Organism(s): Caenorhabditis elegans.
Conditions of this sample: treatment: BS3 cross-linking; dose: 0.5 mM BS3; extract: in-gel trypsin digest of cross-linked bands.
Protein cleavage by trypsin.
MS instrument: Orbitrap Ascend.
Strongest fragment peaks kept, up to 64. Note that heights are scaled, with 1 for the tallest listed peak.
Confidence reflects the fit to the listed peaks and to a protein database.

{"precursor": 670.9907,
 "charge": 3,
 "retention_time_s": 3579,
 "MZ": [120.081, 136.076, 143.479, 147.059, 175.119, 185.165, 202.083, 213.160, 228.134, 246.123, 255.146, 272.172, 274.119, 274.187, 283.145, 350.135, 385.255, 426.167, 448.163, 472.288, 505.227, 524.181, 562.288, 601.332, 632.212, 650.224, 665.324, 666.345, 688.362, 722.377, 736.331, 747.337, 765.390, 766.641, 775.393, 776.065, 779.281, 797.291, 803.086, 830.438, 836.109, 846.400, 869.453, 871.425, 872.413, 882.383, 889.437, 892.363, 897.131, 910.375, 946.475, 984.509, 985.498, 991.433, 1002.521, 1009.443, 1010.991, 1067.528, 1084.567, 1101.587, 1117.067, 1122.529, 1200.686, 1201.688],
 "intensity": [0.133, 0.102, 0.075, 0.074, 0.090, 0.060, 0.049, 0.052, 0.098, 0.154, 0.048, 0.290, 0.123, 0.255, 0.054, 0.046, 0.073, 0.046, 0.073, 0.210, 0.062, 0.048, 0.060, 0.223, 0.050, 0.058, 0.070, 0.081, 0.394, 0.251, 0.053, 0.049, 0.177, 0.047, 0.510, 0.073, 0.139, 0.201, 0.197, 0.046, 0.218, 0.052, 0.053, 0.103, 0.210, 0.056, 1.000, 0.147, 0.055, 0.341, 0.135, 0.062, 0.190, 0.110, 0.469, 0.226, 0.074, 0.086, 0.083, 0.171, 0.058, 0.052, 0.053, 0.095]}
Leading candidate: unidentified